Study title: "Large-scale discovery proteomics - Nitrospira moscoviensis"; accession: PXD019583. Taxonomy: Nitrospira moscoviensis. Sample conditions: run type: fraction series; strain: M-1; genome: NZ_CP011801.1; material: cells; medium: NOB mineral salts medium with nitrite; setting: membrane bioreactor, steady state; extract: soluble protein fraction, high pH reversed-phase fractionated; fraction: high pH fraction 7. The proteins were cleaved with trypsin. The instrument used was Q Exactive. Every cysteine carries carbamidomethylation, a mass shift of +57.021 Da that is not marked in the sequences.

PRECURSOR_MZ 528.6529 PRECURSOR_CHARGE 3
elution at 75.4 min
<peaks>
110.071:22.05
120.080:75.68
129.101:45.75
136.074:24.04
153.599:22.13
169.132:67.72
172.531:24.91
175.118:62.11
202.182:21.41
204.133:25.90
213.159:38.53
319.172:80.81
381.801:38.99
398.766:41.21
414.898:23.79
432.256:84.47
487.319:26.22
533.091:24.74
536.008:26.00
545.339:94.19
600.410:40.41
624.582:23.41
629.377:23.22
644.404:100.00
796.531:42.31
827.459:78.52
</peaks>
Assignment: TKLQAGDIIVLLGSR
Estimated confidence: 90%
Close rivals: nothing close
Modifications: none
Monoisotopic mass: 1582.9406 Da
Error: -2.4 ppm
Backbone bonds with an ion: 6 of 14
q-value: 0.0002
Protein match: Putative Glutathione-regulated potassium-efflux system (NITMOv2_4520, A0A0K2GJ47)
Organism: Nitrospira moscoviensis
Measured neutral mass: 1582.937 Da
Fragment matches: y1 (175.118), internal IV (213.159), y3 (319.172), y4 (432.256), y5 (545.339), y6 (644.404), b8 (827.459)